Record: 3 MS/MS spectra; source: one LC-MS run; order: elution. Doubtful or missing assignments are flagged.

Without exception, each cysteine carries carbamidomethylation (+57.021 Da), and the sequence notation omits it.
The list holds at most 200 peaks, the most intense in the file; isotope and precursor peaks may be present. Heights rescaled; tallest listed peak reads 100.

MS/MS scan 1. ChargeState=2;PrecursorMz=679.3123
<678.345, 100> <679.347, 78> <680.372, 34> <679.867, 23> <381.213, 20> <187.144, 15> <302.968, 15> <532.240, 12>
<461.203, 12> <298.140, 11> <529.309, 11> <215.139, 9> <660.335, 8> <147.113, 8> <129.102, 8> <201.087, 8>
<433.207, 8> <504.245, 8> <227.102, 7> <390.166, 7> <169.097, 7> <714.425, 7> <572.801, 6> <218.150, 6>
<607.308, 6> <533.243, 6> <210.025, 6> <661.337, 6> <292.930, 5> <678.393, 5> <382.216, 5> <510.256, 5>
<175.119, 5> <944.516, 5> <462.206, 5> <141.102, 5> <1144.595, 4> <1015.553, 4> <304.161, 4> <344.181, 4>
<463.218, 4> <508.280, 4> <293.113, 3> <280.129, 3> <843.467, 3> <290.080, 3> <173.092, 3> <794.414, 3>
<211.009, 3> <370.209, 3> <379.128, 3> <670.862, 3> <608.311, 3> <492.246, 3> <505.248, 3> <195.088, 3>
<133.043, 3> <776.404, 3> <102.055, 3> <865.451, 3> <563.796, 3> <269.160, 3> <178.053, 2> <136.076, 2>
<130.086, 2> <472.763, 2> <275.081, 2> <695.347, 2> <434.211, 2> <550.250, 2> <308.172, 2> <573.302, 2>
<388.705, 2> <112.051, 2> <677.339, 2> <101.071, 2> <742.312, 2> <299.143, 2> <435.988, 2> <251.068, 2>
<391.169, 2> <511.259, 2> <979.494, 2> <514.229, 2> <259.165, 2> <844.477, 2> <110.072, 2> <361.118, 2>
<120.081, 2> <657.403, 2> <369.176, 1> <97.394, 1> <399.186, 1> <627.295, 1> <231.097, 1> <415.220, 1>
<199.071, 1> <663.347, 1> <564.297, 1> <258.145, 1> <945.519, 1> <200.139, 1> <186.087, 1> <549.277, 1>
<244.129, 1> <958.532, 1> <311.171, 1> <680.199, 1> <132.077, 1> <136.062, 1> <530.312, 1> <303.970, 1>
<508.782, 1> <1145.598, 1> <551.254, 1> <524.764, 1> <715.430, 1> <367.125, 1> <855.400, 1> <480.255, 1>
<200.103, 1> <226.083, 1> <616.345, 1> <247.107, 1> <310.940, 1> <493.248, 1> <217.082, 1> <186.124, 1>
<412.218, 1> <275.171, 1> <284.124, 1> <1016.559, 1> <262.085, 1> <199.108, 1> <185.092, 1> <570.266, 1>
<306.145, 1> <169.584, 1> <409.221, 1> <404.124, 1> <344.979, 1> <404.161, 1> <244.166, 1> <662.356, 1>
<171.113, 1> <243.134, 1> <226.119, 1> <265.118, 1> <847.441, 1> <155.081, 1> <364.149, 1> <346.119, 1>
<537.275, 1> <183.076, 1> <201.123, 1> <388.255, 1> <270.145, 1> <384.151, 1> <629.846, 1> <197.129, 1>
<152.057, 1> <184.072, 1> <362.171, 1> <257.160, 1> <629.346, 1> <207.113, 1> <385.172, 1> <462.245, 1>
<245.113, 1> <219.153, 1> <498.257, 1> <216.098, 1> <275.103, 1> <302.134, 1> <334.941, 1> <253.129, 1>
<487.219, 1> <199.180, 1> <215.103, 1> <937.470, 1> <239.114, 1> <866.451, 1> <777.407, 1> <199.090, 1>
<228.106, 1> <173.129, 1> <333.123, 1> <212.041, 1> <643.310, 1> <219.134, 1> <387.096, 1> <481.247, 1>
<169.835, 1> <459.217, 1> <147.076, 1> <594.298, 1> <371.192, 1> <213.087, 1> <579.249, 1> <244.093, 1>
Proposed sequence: GHLTAGGTVANCEA
Confidence: probable
Lower-ranked matches: nothing close
Protein match: Uncharacterized protein (PLOB_00041984, A0ABN8PDR6)
Organism: Porites lobata
Neutral mass: 1356.610 Da
Stretches of unproven order: G1-H2, E13-A14
Peaks accounted for:
- 102.06: immonium E
- 110.07: immonium H
- 133.04: immonium C(cam)
- 195.09: b2
- 201.09: y2-H2O
- 308.17: b3
- 361.12: y3-H2O
- 379.13: y3
- 388.71: b9-H2O++
- 409.22: b4
- 462.25: b5-H2O
- 480.26: b5
- 481.25: b11-H2O++
- 537.28: b6
- 570.27: b12++
- 594.30: b7
- 677.34: b8-H2O
- 695.35: b8
- 776.40: b9-H2O
- 777.41: b9-H2O iso1
- 794.41: b9
- 847.44: b10-H2O
- 865.45: b10
- 866.45: b10 iso1
- 979.49: b11

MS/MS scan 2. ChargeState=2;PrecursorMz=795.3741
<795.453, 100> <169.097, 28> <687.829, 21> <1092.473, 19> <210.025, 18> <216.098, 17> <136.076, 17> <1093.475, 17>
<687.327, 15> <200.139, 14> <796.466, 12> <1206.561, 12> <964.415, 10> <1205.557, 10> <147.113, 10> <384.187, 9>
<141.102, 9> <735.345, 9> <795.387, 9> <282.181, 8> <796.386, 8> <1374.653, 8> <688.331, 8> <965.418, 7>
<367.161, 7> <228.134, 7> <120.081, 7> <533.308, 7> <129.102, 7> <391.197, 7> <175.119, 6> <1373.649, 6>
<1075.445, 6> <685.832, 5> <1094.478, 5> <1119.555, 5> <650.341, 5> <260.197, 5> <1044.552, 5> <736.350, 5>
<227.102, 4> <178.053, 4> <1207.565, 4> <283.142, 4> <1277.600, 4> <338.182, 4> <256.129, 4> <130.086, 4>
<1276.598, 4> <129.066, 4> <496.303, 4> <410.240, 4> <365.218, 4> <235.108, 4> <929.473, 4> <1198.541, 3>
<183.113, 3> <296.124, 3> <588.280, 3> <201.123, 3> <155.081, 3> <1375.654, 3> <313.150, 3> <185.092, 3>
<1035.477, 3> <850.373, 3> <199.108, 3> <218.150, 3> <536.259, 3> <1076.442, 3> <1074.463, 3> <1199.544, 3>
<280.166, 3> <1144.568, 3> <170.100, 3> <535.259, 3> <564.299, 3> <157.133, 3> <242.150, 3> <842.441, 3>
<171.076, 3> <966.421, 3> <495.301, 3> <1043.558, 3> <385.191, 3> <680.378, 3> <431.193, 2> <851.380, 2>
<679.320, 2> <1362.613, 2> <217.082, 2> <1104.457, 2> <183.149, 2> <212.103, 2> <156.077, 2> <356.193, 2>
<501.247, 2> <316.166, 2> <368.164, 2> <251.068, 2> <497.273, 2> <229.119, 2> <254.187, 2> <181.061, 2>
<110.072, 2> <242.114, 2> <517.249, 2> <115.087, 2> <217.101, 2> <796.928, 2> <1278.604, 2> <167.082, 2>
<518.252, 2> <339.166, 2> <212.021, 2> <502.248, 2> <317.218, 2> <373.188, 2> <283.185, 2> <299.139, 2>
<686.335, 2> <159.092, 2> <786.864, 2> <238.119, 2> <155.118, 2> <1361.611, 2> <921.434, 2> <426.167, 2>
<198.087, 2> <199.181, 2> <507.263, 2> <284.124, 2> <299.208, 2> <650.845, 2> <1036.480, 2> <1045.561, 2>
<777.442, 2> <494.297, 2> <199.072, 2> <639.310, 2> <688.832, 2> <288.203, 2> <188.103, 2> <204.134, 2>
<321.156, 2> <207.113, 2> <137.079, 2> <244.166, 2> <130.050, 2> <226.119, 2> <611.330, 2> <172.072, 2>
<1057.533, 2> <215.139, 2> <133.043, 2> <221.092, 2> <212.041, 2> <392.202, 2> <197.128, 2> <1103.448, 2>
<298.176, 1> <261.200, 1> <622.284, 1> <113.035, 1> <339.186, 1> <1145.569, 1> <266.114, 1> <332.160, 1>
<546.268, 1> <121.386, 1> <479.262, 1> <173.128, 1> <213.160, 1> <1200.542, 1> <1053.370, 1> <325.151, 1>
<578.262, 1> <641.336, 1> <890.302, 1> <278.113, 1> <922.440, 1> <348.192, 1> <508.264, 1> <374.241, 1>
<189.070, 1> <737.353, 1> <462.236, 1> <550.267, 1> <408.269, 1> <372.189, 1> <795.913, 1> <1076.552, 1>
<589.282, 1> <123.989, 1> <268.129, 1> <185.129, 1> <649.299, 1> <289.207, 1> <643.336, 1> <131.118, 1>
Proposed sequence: NLYYNSDCIEGIK via the M+1 peak
Confidence: likely
Lower-ranked matches: nothing close
Neutral mass: 1588.734 Da (M+1 peak)
Peaks accounted for:
- 129.10: y1-H2O
- 130.09: y1-NH3
- 133.04: immonium C(cam)
- 136.08: immonium Y
- 137.08: immonium Y iso1
- 147.11: y1
- 200.14: a2
- 228.13: b2
- 260.20: y2
- 261.20: y2 iso1
- 299.21: y3-H2O
- 317.22: y3
- 373.19: b3-H2O
- 391.20: b3
- 392.20: b3 iso1
- 921.43: y8
- 922.44: y8 iso1
- 1035.48: y9
- 1036.48: y9 iso1
- 1198.54: y10
- 1199.54: y10 iso1
- 1200.54: y10 iso2
- 1361.61: y11
- 1362.61: y11 iso1

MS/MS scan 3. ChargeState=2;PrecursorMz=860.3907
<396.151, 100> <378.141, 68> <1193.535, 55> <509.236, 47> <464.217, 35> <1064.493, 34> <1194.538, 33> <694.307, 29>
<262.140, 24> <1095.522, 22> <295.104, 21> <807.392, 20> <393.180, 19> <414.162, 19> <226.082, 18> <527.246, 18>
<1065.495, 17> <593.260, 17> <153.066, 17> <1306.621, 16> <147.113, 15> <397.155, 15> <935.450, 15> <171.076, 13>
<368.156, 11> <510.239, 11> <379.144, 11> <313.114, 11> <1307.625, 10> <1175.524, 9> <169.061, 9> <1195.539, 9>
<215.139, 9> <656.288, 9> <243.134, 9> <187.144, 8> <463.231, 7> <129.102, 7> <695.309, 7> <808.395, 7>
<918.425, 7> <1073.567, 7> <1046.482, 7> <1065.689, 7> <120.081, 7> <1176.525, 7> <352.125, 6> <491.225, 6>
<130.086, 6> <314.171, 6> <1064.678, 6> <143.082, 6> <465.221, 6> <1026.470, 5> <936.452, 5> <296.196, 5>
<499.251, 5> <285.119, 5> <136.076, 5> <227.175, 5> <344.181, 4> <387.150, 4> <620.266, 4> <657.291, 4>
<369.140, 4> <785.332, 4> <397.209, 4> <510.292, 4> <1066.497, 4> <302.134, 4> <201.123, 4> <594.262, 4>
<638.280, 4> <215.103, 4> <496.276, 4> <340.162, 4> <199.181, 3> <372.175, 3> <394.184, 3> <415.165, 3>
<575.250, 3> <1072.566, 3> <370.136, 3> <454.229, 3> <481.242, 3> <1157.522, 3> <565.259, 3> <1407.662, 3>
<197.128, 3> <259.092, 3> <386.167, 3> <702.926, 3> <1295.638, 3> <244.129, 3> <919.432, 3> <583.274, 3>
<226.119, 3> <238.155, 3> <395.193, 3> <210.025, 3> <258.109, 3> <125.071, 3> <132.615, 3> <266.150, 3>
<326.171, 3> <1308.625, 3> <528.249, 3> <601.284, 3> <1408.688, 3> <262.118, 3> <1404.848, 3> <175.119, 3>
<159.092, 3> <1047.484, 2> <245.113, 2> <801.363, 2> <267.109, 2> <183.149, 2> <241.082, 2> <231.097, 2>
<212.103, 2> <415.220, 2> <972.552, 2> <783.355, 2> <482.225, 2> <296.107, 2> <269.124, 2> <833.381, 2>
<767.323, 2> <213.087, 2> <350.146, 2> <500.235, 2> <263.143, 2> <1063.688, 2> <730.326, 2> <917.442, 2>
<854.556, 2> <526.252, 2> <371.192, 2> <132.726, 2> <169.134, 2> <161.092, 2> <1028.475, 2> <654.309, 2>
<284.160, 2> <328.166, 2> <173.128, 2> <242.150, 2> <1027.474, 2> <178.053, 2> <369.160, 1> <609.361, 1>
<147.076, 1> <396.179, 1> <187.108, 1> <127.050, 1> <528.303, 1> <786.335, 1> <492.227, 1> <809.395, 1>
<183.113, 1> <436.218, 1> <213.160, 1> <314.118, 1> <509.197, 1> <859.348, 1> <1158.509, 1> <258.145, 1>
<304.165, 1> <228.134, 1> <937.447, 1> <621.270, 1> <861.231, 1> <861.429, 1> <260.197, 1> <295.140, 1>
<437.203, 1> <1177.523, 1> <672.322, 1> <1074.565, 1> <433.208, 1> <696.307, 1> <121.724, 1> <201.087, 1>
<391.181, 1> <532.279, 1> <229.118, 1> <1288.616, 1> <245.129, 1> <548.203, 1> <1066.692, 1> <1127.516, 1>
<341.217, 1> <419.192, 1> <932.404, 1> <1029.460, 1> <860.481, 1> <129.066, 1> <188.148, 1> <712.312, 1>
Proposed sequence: AN(-17.03)GSTLEEQLTEAMDK
Confidence: likely
Lower-ranked matches: nothing close
Neutral mass: 1718.767 Da
Peaks accounted for:
- 129.10: y1-H2O
- 130.09: y1-NH3
- 147.11: y1
- 169.06: b2
- 187.14: int. TL-CO
- 188.15: int. TL-CO iso1
- 197.13: int. TL-H2O
- 201.09: int. EA
- 213.09: int. TE-H2O
- 215.14: int. TL
- 226.08: b3
- 231.10: int. TE
- 241.08: int. EE-H2O
- 242.15: int. QL
- 243.13: int. LE
- 244.13: y2-H2O
- 245.11: y2-NH3
- 258.11: int. EQ
- 259.09: int. EE
- 262.14: y2
- 263.14: y2 iso1
- 285.12: a4
- 295.10: b4-H2O
- 296.11: b4-H2O iso1
- 302.13: int. TEA
- 313.11: b4
- 314.12: b4 iso1
- 326.17: int. TLE-H2O
- 344.18: int. TLE
- 369.14: int. EEQ-H2O
- 371.19: int. EQL
- 372.18: int. LEE
- 386.17: a5
- 387.15: int. EEQ
- 393.18: y3
- 394.18: y3 iso1
- 396.15: b5-H2O
- 397.16: b5-H2O iso1
- 414.16: b5
- 415.17: b5 iso1
- 415.22: int. LTEA
- 464.22: y4
- 465.22: y4 iso1
- 499.25: a6
- 500.24: int. LEEQ
- 509.24: b6-H2O
- 510.24: b6-H2O iso1
- 527.25: b6
- 528.25: b6 iso1
- 575.25: y5-H2O
- 593.26: y5
- 594.26: y5 iso1
- 638.28: b7-H2O
- 656.29: b7
- 657.29: b7 iso1
- 694.31: y6
- 695.31: y6 iso1
- 696.31: y6 iso2
- 767.32: b8-H2O
- 785.33: b8
- 786.34: b8 iso1
- 807.39: y7
- 808.40: y7 iso1
- 809.40: y7 iso2
- 917.44: y8-H2O
- 918.43: y8-NH3
- 919.43: y8-NH3 iso1
- 935.45: y8
- 936.45: y8 iso1
- 937.45: y8 iso2
- 1026.47: b10
- 1027.47: b10 iso1
- 1028.48: b10 iso2
- 1046.48: y9-H2O
- 1047.48: y9-H2O iso1
- 1064.49: y9
- 1065.50: y9 iso1
- 1066.50: y9 iso2
- 1127.52: b11
- 1175.52: y10-H2O
- 1176.53: y10-H2O iso1
- 1177.52: y10-H2O iso2
- 1193.54: y10
- 1194.54: y10 iso1
- 1195.54: y10 iso2
- 1288.62: y11-H2O
- 1306.62: y11
- 1307.63: y11 iso1
- 1308.63: y11 iso2
- 1407.66: y12

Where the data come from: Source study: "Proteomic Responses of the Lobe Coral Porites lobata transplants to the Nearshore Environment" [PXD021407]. Material from Porites lobata was analysed. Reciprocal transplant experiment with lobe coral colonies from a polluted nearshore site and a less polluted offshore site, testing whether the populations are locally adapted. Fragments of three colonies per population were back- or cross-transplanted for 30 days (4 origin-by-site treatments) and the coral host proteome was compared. Coral host S9 fraction in 6 M urea, centrifuged to remove zooxanthellae; reduced, alkylated, trypsin-digested; nanoLC C18 (5-35% acetonitrile, 90 min) on Q Exactive, top-20 DDA, triplicate injections, QC every 5th injection. Sample conditions: material: coral fragment; extract: host S9 post-mitochondrial protein fraction, tryptic digest. Protein digestion was performed with trypsin. Which instrument and fragmentation? Q Exactive and HCD.